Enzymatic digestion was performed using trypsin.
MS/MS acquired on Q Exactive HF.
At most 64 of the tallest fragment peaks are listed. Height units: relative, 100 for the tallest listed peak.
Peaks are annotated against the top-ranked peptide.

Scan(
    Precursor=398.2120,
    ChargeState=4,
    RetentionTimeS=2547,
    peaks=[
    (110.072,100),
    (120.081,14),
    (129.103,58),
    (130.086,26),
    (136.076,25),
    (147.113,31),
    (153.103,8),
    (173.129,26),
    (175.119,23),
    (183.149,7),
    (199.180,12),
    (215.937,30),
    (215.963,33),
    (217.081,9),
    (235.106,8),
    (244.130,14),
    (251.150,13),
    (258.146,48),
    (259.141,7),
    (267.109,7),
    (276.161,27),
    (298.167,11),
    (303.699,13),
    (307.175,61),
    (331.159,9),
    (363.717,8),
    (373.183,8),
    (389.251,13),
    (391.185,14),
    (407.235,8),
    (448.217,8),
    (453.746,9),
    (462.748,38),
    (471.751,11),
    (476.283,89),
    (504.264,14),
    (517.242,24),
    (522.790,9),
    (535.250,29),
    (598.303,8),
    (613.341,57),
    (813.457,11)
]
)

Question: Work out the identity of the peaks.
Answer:
175.119	y1
389.251	y3
476.283	y4
613.341	y5
307.175	y5++
363.717	y6++
813.457	y7
407.235	y7++
471.751	y8++
244.130	b2
448.217	b4
535.250	b5
259.141	y2-NH3
298.167	y5-H2O++
462.748	y8-H2O++
373.183	b3-H2O
517.242	b5-H2O
217.081	int. ES
251.150	int. IH
258.146	int. GSI
110.072	imm(H)
120.081	imm(F)

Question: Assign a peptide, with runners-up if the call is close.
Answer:
1. KDFGSIESIHSITR	almost certain, 99%